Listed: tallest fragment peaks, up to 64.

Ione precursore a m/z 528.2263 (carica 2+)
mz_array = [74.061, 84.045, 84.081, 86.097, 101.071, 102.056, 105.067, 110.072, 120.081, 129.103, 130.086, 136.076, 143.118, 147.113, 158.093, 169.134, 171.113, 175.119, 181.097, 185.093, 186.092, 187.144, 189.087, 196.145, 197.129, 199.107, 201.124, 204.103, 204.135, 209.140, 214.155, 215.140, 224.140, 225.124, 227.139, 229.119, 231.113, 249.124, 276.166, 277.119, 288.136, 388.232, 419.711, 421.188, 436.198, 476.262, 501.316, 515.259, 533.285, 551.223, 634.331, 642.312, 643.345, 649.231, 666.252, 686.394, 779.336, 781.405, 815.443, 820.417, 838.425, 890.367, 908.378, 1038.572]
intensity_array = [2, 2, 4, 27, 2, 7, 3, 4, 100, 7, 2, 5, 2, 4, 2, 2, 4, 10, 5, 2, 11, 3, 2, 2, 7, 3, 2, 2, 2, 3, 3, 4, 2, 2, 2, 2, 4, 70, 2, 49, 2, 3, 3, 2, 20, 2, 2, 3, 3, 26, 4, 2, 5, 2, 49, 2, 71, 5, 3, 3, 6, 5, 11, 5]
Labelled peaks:
ion	m/z
y1+ +R	175.119
y2+ +T	276.166
y3+ +C[Carbamidomethyl]	436.198
y4+ +D	551.223
y5+ +D	666.252
y6+ +I	779.336
y7+ +E	908.378
b2+ +FE	277.119
y1-NH3+	158.093
y5-NH3+	649.231
y7-H2O+	890.367
a2+	249.124
int ID-CO	201.124
int ID	229.119
immonium T	74.061
immonium E-H2O	84.045
immonium L/I	86.097
immonium E	102.056
immonium F	120.081
Rank 1: FEIDDC[Carbamidomethyl]TR
Assignment confidence: 99%
Modifications: carbamidomethylation on C6
Molecular formula: C43H66N12O17S
Monoisotopic mass: 1054.4390 Da
Mass error: -0.9 ppm
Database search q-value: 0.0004
Neutral mass: 1054.438 Da

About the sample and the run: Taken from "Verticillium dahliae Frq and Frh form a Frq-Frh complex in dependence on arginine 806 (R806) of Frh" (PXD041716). organism=Verticillium dahliae JR2. The study tests whether the clock proteins Frq and Frh of the plant pathogenic fungus Verticillium dahliae form a complex, and whether this depends on arginine 806 of Frh. GFP pull-downs from strains expressing Frh-GFP or Frh(R806H)-GFP were compared with a wild-type control carrying free GFP, in three biological replicates. Sample details: strain: JR2; material: mycelium; medium: simulated xylem medium; time: 2 days; extract: GFP pull-down eluate. The peptides result from digestion with trypsin. MS instrument: Q Exactive HF. The software merged each recognised isotope cluster into one peak at charge 1.